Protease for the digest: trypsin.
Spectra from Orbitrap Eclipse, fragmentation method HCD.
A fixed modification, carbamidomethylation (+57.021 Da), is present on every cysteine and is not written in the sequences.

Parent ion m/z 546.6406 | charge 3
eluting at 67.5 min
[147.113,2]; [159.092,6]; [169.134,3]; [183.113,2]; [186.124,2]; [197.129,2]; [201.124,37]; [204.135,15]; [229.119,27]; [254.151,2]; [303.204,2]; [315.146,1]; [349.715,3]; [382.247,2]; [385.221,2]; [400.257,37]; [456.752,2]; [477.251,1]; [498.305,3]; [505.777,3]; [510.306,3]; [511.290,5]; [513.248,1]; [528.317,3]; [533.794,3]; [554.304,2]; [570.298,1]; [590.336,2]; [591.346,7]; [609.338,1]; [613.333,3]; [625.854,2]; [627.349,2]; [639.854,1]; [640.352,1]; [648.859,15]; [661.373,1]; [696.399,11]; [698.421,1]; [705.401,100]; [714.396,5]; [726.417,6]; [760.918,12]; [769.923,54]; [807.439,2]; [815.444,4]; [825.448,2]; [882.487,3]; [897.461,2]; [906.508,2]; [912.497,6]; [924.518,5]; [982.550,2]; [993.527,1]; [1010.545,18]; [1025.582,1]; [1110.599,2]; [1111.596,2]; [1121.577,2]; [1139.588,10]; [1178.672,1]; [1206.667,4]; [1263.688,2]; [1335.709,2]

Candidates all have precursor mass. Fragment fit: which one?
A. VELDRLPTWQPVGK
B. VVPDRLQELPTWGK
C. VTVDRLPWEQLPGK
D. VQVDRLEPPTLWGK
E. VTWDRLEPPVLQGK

Option: A; peptide: VELDRLPTWQPVGK.

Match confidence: confident, 99%
Fragment assignments: 147.113 [y1], 204.135 [y2], 303.204 [y3], 400.257 [y4], 528.317 [y5], 714.396 [y6], 815.444 [y7], 912.497 [y8], 456.752 [y8^2+], 1025.582 [y9], 591.346 [y10^2+], 648.859 [y11^2+], 705.401 [y12^2+], 769.923 [y13^2+], 229.119 [b2], 613.333 [b5], 726.417 [b6], 924.518 [b8], 1110.599 [b9], 1335.709 [b11], 186.124 [y2-H2O], 382.247 [y4-H2O], 511.290 [y5-NH3], 639.854 [y11-H2O^2+], 640.352 [y11-NH3^2+], 696.399 [y12-H2O^2+], 760.918 [y13-H2O^2+], 906.508 [b8-H2O], 201.124 [a2], 698.421 [a6], 169.134 [internal PV-CO], 197.129 [internal PV], 254.151 [internal PVG], 315.146 [internal WQ], 385.221 [internal LDR], 498.305 [internal LDRL], 513.248 [internal PTWQ], 159.092 [imm. W], 1111.596 [b9 isotope]